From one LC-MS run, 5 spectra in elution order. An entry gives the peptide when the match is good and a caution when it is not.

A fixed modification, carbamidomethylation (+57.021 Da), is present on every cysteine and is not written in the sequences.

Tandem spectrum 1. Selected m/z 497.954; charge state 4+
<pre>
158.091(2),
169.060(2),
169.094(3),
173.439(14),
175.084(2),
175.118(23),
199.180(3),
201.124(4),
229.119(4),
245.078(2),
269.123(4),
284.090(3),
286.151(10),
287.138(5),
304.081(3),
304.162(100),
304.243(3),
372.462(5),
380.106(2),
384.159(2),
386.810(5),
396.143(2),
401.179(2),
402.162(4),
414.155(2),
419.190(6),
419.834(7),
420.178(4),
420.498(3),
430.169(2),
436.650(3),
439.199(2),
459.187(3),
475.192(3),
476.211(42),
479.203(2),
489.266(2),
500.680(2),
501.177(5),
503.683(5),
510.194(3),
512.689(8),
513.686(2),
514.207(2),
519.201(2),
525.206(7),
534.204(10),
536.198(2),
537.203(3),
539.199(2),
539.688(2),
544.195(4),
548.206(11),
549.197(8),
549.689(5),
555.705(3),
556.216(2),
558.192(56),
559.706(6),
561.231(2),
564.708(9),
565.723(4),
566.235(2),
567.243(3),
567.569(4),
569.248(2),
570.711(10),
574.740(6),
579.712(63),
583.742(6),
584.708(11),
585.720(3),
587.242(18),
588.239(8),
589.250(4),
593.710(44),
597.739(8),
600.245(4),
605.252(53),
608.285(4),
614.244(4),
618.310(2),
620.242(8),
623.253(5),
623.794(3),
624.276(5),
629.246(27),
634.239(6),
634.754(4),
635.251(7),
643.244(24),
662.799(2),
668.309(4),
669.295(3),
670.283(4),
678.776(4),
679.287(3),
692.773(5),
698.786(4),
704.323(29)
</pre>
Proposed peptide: SSDCRDLENAVVEGDER plus a calcium ion in place of two protons (+37.947 Da), site not determined
Confidence: fairly confident
Measured neutral mass: 1987.787 Da
Assignments: 158.091 (y1-NH3+); 175.118 (y1+); 201.124 (internal DL-CO); 229.119 (internal DL); 245.078 (internal DE); 286.151 (y2-H2O+); 287.138 (y2-NH3+); 304.162 (y2+); 380.106 (b6++); 401.179 (y3-H2O+); 402.162 (y3-NH3+); 419.190 (y3+); 436.650 (b7++); 459.187 (y4-NH3+); 476.211 (y4+); 501.177 (b8++); 558.192 (b9++); 584.708 (b10-H2O++); 587.242 (y5-H2O+); 593.710 (b10++); 605.252 (y5+); 634.239 (b11-H2O++); 643.244 (b11++); 692.773 (b12++); 704.323 (y6+)

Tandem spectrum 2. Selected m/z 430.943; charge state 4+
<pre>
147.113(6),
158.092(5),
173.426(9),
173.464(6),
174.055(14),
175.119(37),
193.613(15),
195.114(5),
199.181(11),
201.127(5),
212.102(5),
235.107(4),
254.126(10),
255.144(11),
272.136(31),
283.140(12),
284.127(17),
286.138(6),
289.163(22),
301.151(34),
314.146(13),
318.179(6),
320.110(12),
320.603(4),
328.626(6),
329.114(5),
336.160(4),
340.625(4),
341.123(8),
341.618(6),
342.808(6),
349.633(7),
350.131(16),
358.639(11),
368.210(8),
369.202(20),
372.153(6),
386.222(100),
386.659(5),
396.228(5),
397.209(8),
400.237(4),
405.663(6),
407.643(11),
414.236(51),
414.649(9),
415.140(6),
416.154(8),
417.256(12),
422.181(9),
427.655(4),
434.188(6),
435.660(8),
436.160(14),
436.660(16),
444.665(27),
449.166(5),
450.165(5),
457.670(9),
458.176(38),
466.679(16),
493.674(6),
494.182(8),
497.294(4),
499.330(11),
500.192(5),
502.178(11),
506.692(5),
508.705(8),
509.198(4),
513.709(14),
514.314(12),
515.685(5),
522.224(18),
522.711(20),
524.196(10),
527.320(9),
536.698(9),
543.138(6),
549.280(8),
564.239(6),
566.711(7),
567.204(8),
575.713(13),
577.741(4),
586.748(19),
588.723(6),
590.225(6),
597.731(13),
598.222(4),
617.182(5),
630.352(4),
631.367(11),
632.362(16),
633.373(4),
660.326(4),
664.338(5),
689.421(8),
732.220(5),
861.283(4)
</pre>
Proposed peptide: KGDIIFDTDEYPNR plus a calcium ion in place of two protons (+37.947 Da), site not determined
Confidence: fairly confident
Measured neutral mass: 1719.743 Da
Assignments: 158.092 (y1-NH3+); 175.119 (y1+); 193.613 (y3++); 272.136 (y2-NH3+); 283.140 (b3-H2O+); 284.127 (b3-NH3+); 289.163 (y2+); 301.151 (b3+); 349.633 (y5-H2O++); 350.131 (y5-NH3++); 358.639 (y5++); 386.222 (y3+); 396.228 (b4-H2O+); 397.209 (b4-NH3+); 407.643 (y6-NH3++); 414.236 (b4+); 416.154 (y6++); 457.670 (y7-H2O++); 466.679 (y7++); 499.330 (a5+); 515.685 (y8-NH3++); 524.196 (y8++); 527.320 (b5+); 549.280 (y4+); 577.741 (b10-H2O++); 586.748 (b10++); 588.723 (y9-H2O++); 597.731 (y9++)

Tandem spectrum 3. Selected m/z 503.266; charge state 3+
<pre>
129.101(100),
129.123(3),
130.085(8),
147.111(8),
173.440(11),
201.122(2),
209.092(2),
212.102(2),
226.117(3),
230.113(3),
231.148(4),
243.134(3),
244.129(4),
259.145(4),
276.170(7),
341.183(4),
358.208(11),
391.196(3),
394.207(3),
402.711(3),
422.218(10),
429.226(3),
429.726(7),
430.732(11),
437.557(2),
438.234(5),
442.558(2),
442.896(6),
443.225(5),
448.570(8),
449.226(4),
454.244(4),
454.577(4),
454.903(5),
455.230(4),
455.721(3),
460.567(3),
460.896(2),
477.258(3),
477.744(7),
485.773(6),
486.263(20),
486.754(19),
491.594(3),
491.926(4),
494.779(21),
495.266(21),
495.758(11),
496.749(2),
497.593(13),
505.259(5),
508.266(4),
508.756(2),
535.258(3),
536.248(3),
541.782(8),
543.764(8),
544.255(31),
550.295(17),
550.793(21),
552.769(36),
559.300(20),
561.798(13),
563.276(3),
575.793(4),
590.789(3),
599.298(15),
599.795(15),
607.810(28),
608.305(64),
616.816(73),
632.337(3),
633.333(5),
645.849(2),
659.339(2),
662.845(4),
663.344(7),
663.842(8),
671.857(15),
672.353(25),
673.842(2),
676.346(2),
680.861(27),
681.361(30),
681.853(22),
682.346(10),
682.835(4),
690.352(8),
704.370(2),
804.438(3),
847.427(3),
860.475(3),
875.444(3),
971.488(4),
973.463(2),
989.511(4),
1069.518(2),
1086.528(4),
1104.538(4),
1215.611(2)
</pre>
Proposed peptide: not identified
Measured neutral mass: 1506.776 Da

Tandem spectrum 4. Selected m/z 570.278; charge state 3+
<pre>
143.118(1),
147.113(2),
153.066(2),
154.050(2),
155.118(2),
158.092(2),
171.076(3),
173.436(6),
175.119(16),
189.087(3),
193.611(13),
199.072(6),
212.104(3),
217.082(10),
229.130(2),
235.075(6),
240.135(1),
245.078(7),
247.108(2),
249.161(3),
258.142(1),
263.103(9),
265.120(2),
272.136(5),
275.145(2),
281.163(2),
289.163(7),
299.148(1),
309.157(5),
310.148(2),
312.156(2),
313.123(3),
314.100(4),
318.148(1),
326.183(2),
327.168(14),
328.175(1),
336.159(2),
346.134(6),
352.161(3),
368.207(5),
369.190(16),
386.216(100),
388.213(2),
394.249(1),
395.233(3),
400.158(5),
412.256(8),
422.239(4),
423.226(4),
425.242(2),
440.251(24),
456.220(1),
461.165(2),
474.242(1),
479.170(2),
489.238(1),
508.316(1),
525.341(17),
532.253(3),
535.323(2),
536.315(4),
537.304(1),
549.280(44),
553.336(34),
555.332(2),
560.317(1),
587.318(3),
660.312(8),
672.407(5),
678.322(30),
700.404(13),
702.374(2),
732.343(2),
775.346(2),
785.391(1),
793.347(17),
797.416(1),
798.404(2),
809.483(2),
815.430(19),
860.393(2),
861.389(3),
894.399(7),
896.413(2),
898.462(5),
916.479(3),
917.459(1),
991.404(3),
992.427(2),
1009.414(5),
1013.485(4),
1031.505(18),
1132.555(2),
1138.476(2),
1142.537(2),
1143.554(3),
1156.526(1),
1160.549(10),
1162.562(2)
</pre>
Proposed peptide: (+26)-KGDIIFDTDEYPNR
Confidence: fairly confident
Theoretical neutral mass: 1707.8104 Da; Share of listed intensity explained: 79%; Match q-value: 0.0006; Measured neutral mass: 1707.812 Da; Residues whose order the peaks leave open: G2-D3
Assignments: 155.118 (b1+); 158.092 (y1-NH3+); 175.119 (y1+); 189.087 (internal DT-CO); 193.611 (y3++); 199.072 (internal DT-H2O); 212.104 (internal PN); 217.082 (internal DT); 245.078 (internal DE); 263.103 (internal FD); 272.136 (y2-NH3+); 275.145 (y4++); 289.163 (y2+); 309.157 (b3-H2O+); 327.168 (b3+); 368.207 (y3-H2O+); 369.190 (y3-NH3+); 386.216 (y3+); 412.256 (a4+); 422.239 (b4-H2O+); 423.226 (b4-NH3+); 440.251 (b4+); 525.341 (a5+); 532.253 (y4-NH3+); 535.323 (b5-H2O+); 549.280 (y4+); 553.336 (b5+); 660.312 (y5-H2O+); 672.407 (a6+); 678.322 (y5+); 700.404 (b6+); 775.346 (y6-H2O+); 793.347 (y6+); 797.416 (b7-H2O+); 798.404 (b7-NH3+); 815.430 (b7+); 894.399 (y7+); 898.462 (b8-H2O+); 916.479 (b8+); 1031.505 (b9+); 1132.555 (a10+); 1138.476 (y9-H2O+); 1142.537 (b10-H2O+); 1160.549 (b10+)

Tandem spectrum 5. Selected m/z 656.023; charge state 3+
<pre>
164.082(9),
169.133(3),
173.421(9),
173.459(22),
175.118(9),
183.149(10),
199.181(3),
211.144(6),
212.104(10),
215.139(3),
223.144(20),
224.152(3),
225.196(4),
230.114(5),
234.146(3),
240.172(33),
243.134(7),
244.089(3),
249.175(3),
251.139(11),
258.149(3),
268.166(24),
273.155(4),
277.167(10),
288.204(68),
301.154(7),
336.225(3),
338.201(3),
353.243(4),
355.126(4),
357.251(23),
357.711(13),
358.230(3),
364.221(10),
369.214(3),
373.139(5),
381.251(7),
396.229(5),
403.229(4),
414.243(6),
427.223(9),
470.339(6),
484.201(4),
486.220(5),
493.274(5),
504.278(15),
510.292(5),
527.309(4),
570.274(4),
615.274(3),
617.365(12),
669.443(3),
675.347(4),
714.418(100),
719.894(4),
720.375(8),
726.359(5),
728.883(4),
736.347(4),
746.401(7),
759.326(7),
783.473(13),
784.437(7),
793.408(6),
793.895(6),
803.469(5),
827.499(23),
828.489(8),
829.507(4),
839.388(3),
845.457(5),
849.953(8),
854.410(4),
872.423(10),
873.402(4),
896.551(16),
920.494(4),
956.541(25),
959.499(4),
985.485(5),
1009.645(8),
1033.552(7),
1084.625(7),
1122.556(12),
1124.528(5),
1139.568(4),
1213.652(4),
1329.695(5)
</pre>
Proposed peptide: (+26)-QLLEQDEKELPITDLR
Confidence: leaning
Measured neutral mass: 1965.047 Da
Assignments: 175.118 (y1+); 183.149 (internal LP-CO); 211.144 (internal LP); 215.139 (internal IT); 240.172 (a2+); 243.134 (internal LE); 251.139 (b2-NH3+); 268.166 (b2+); 288.204 (y2+); 357.711 (y6++); 364.221 (b3-NH3+); 381.251 (b3+); 403.229 (y3+); 486.220 (internal LEQD); 493.274 (b4-NH3+); 504.278 (y4+); 510.292 (b4+); 570.274 (b9++); 617.365 (y5+); 675.347 (b11++); 714.418 (y6+); 719.894 (y12-H2O++); 720.375 (y12-NH3++); 728.883 (y12++); 736.347 (b6-NH3+); 793.408 (y13++); 827.499 (y7+); 849.953 (y14++); 956.541 (y8+); 1084.625 (y9+); 1139.568 (b9+)

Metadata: The biological source of the sample is Fusobacterium nucleatum subsp. nucleatum ATCC 23726. The study maps the RNA landscape of Fusobacterium nucleatum and tests the regulatory sRNA FoxI by proteomics. Total protein or outer membrane fractions were analysed from bacteria carrying an empty vector, a FoxI overexpression plasmid, or a plasmid expressing the mutant FoxI-3C, with a gel region of interest analysed. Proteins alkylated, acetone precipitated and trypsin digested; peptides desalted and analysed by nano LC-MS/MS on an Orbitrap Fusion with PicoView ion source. Sample details: strain: ATCC 23726. Cleaved with trypsin. The measurements used Orbitrap Fusion as the mass spectrometer and HCD for fragmentation.